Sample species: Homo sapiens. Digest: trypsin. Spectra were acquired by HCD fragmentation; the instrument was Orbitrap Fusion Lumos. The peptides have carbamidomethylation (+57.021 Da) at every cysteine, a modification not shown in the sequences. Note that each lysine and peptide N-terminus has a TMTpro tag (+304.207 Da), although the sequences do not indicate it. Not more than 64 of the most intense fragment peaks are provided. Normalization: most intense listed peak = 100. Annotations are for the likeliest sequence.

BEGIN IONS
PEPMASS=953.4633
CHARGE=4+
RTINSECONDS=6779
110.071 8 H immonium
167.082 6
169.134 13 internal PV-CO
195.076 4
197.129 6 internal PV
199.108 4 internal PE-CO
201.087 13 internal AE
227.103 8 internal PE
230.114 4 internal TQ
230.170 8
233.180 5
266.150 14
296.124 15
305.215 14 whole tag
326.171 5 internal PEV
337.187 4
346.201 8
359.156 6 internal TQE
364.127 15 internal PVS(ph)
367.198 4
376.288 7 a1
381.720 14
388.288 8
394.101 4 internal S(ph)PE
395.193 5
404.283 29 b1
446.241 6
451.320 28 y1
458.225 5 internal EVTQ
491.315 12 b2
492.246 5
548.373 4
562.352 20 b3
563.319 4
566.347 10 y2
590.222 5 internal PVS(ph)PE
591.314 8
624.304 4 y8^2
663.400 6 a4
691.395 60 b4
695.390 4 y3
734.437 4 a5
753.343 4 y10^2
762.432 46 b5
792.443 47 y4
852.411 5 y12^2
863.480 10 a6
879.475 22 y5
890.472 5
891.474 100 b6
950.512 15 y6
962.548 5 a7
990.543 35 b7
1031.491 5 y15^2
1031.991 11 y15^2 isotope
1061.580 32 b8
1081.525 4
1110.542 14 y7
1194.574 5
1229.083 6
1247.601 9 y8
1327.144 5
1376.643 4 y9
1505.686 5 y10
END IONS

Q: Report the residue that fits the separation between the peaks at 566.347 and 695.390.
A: The match is glutamate (E): gap 129.043, residue mass 129.043.

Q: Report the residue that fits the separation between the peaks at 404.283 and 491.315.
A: Delta = 87.032; match: serine (S) (residue mass 87.032).

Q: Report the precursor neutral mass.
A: Applying (m/z − 1.00728) × 4 yields 3809.824 Da.

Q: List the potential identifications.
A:
  VSAEAEVAPVS(ph)PEVTQEVVEEHCASPEDK 0.98

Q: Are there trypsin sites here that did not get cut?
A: Zero missed sites.

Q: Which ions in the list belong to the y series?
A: y1, y2, y3, y4, y5, y6, y7, y8, y9, y10, y12 and y15.

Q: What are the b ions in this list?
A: b1, b2, b3, b4, b5, b6, b7 and b8.

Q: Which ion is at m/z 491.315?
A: The signal at m/z 491.315 is annotated b2: the first 2 residues (VS), charge 1+.